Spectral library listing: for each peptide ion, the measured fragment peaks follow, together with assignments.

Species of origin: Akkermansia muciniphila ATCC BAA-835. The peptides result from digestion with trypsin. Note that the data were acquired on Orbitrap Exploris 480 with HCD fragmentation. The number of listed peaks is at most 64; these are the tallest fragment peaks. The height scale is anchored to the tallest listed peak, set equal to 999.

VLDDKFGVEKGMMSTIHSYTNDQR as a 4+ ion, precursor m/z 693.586
104.053 59 imm(M)
110.071 407 imm(H)
129.102 453
175.119 64 y1
185.165 872 a2
213.160 270 b2
240.133 63
244.129 49 int(DK)
303.177 999 y2
328.187 61 b3
359.153 54 int(DDK)
443.211 48 b4
501.723 86 y8-H2O++
506.227 82 int(DDKF)
510.729 443 y8++
532.247 66 y4
590.271 57 y15+++
619.312 61
630.310 54 b17+++
633.295 202 y5
640.792 49
659.320 56 b18+++
661.309 125 y11++
668.821 156
669.067 217
685.317 59 y18+++
689.072 52 precursor-H2O++++
689.333 102 precursor-NH3++++
689.574 57
718.277 54
726.833 110 y12++
734.340 124 y19+++
761.359 49
775.400 76 b7
776.378 54
777.038 90 y20+++
792.354 110 y13++
796.358 284 y6
810.880 51 b15-H2O++
811.871 80 y14-H2O++
812.354 53 y14-NH3++
815.391 167 y21+++
815.714 185
820.861 365 y14++
823.726 63 b22+++
838.894 61
847.726 143
853.731 578 y22+++
865.382 48 y7-H2O
874.458 68 b8
876.415 59
876.929 49
883.391 722 y7
885.410 212
891.423 195 y23+++
904.442 65
919.452 104
949.427 116 y16++
1003.515 67 b9
1020.449 375 y8
1027.478 175 y18++
1071.480 52
1101.013 152 y19++
1129.011 89
Reliability: near certain